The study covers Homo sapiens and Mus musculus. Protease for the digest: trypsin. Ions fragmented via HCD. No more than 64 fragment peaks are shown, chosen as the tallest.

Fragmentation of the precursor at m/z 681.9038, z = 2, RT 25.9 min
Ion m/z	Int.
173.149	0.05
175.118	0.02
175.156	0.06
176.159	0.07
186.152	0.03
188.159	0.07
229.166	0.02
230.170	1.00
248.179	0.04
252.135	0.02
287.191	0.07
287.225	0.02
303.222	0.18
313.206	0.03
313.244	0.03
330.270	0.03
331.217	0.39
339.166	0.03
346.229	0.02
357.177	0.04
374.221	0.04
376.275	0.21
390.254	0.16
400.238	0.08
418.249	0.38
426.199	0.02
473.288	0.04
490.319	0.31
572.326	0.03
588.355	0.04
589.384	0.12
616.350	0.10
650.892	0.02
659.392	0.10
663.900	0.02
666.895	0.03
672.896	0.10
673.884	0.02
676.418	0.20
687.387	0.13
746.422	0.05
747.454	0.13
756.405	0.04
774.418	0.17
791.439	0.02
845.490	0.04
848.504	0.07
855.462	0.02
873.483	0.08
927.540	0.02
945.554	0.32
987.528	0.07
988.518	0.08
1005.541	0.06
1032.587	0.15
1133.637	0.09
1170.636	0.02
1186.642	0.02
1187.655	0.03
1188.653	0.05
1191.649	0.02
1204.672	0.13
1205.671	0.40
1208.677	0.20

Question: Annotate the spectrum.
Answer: 376.275 [y(1)+ +K[+229.1629]] | 490.319 [y(2)+ +N] | 589.384 [y(3)+ +V] | 676.418 [y(4)+ +S] | 747.454 [y(5)+ +A] | 848.504 [y(6)+ +T] | 945.554 [y(7)+ +P] | 1032.587 [y(8)+ +S] | 331.217 [b(1)+ +[+229.1629]-T] | 418.249 [b(2)+ +S] | 616.350 [b(4)+ +PT] | 687.387 [b(5)+ +A] | 774.418 [b(6)+ +S] | 873.483 [b(7)+ +V] | 987.528 [b(8)+ +N] | 659.392 [y(4)-NH3+] | 927.540 [y(7)-H2O+] | 400.238 [b(2)-H2O+] | 756.405 [b(6)-H2O+] | 303.222 [a(1)+] | 390.254 [a(2)+] | 588.355 [a(4)+] | 746.422 [a(6)+] | 845.490 [a(7)+] | 672.896 [parent-H2O++] | 357.177 [internal SPTA] | 230.170 [intact tag]

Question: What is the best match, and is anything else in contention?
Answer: [+229.1629]-TSPTASVNK[+229.1629]
Probability correct: 0.99

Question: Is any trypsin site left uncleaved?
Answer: Zero.

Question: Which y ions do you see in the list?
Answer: y1, y2, y3, y4, y5, y6, y7 and y8.